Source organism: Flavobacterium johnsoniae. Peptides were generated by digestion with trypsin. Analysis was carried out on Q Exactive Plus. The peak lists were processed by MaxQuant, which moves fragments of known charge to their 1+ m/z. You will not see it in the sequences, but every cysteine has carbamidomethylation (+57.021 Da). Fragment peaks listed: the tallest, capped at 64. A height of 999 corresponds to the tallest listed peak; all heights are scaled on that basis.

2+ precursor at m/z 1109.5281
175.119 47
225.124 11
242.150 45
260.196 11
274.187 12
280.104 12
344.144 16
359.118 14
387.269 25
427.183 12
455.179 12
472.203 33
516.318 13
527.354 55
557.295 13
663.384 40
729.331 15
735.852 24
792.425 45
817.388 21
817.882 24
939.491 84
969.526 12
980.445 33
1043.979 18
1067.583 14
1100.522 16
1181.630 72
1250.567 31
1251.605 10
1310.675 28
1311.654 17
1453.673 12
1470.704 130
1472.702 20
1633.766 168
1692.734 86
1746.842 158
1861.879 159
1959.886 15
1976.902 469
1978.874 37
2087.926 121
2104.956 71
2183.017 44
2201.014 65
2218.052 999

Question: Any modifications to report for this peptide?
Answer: Yes, the following: deamidation on N3.

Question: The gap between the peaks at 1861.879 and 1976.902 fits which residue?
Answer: With a residue mass of 115.027, asparagine (N) with deamidation matches the gap of 115.023.

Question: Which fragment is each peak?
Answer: y1 +R (175.119), y2 +V (274.187), y3 +L (387.269), y4 +E (516.318), y5 +F (663.384), y6 +E (792.425), y7 +F (939.491), y8 +K (1067.583), y9 +N (1181.630), y10 +E (1310.675), y11 +C (1470.704), y11(2+) (735.852), y12 +Y (1633.766), y12(2+) (817.388), y13 +I (1746.842), y14 +D (1861.879), y15 +N(+0.98) (1976.902), y16 +Q (2104.956), b2 +IQ (242.150), b4 +N(+0.98)D (472.203), y11-NH3 (1453.673), y15-NH3 (1959.886), y15-NH3(2+) (980.445), y16-NH3 (2087.926), y16-H2O(2+) (1043.979), b2-NH3 (225.124), b4-NH3 (455.179), precursor-H2O(2+) (1100.522), precursor (2218.052), int N(+0.98)DI (344.144), int QN(+0.98)D (359.118), y12(2+)+i (817.882)

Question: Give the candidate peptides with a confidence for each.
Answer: IQN(+0.98)DIYCENKFEFELVR [0.99]

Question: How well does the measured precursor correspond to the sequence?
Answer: Calculated m/z: 1109.5279; error: +0.2 ppm.

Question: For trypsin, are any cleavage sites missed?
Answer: Count: 1. Location: after K10.

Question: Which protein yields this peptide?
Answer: PKD domain containing protein (Fjoh_1123, A5FKW5), residues 924 to 940.